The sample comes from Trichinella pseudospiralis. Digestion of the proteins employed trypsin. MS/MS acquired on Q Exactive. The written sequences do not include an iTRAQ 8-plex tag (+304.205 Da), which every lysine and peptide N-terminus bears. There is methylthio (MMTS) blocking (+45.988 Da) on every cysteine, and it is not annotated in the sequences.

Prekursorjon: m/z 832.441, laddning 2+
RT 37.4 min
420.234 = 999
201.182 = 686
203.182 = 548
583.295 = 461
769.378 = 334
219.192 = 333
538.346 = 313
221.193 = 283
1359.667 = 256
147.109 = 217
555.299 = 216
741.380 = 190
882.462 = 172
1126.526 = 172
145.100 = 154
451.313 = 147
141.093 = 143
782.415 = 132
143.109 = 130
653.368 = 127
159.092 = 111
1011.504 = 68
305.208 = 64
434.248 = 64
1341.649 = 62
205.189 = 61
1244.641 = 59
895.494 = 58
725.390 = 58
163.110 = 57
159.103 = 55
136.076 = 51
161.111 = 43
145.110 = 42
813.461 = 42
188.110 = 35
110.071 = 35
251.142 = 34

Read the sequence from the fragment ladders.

In neutral form, the 2+ precursor at m/z 832.441 has a mass of 1662.867 Da.

The y ions, taken from the C-terminus, build up from water plus a proton (19.018):
y1 451.313: +432.295 = K(+304.21)
y2 538.346: +87.033 = S
y3 653.368: +115.022 = D
y4 782.415: +129.047 = E
y5 895.494: +113.079 = L/I
y7 1244.641: +349.147 = a gap that may be W + Y (this step gives no order)
Step from the final y ion to the whole peptide (MH+): 419.23 = D with the terminal +304.21

From a start of one proton (1.007), the b ions read from the N-terminal end:
b1 420.234: +419.227 = D with the terminal +304.21
b2 583.295: +163.061 = Y
b3 769.378: +186.083 = W
b4 882.462: +113.084 = L/I
b5 1011.504: +129.042 = E
b6 1126.526: +115.022 = D
Interval from the last b ion to the full peptide (MH+ less H2O): 519.34 = a gap that may be K(+304.21) + S (this step gives no order)

The spectrum matches DYWLEDSK, whose calculated mass is 1662.871 Da. The masses do not tell L from I, so that choice is not read from the ladders.

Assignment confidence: very strong
Fragment matches:
mz,ion
136.076,Y immonium
159.092,W immonium
305.208,tag ion
420.234,b1
451.313,y1
538.346,y2
555.299,a2
583.295,b2
653.368,y3
741.380,a3
769.378,b3
782.415,y4
882.462,b4
895.494,y5
1011.504,b5
1126.526,b6
1244.641,y7